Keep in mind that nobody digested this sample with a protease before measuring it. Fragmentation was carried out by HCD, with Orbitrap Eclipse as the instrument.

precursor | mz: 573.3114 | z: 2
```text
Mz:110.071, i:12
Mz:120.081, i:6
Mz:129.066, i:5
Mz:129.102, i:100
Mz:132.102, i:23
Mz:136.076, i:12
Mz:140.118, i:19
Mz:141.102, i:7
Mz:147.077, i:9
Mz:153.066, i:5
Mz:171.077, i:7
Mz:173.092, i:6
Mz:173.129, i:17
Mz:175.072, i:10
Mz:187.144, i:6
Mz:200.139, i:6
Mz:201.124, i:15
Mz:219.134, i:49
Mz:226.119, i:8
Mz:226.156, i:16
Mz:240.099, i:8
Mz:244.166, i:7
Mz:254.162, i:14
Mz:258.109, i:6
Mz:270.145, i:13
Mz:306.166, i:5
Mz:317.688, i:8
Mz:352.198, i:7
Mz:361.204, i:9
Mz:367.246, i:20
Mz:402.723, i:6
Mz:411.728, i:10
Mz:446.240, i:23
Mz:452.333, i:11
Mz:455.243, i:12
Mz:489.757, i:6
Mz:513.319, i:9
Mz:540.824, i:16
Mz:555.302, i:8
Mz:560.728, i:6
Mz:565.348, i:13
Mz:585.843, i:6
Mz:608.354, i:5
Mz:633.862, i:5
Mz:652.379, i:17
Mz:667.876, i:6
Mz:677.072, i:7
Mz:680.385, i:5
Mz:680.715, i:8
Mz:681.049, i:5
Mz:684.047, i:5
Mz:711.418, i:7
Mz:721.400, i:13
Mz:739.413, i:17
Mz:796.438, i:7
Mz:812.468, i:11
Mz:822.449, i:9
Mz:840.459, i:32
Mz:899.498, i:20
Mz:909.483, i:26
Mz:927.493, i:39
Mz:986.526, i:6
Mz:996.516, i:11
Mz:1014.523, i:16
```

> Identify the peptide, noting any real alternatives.
  RPLPTSSTSSL [confident, 99%]

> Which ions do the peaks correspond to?
219.134  y2
927.493  b9
840.459  b8
909.483  b9-18
132.102  y1
899.498  a9
367.246  b3
739.413  b7
652.379  b6
1014.523  b10
201.124  y2-18
254.162  b2
565.348  b5
721.400  b7-18
455.243  b9-18^2
812.468  a8
996.516  b10-18
411.728  b8-18^2
175.072  int. SS
147.077  int. SS-28
361.204  b7-18^2
822.449  b8-18
317.688  b6-18^2
711.418  a7
986.526  a10
306.166  y3